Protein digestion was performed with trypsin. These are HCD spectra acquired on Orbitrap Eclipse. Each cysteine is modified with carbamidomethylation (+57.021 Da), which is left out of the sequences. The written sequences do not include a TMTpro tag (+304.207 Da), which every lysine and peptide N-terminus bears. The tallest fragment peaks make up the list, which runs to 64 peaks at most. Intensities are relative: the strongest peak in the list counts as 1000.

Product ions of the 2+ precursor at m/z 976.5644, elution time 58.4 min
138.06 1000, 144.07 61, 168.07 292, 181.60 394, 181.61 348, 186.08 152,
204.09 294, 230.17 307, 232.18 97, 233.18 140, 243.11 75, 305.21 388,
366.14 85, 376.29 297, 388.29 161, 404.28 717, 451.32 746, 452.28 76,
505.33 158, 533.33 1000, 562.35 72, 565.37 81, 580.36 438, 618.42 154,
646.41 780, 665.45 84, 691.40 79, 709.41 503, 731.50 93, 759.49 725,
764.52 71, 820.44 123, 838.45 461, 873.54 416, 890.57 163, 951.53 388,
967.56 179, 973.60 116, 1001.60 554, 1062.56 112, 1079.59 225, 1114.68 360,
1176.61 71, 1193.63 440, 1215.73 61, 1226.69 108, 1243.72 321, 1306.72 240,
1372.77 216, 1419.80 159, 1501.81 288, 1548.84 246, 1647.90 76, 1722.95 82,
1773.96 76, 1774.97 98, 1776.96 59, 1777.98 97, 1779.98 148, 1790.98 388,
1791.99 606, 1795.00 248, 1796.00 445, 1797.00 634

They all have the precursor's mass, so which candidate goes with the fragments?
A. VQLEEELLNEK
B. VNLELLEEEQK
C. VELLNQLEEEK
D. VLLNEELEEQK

Answer: C

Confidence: almost certain
Peak identities: [(533.33, "b2+"), (646.41, "b3+"), (451.32, "y1+"), (759.49, "b4+"), (404.28, "b1+"), (1001.60, "b6+"), (709.41, "y3+"), (838.45, "y4+"), (1193.63, "y7+"), (580.36, "y2+"), (873.54, "b5+"), (951.53, "y5+"), (305.21, "tag ion"), (1114.68, "b7+"), (1243.72, "b8+"), (376.29, "a1+"), (1501.81, "b10+"), (1548.84, "y10+"), (1306.72, "y8+"), (1079.59, "y6+"), (1372.77, "b9+"), (967.56, "parent-H2O++"), (1419.80, "y9+"), (505.33, "a2+"), (618.42, "a3+"), (820.44, "y4-H2O+"), (973.60, "a6+"), (1062.56, "y6-NH3+"), (1226.69, "b8-NH3+"), (731.50, "a4+"), (691.40, "y3-H2O+"), (243.11, "int. NQ"), (562.35, "y2-H2O+"), (1176.61, "y7-NH3+"), (1215.73, "a8+")]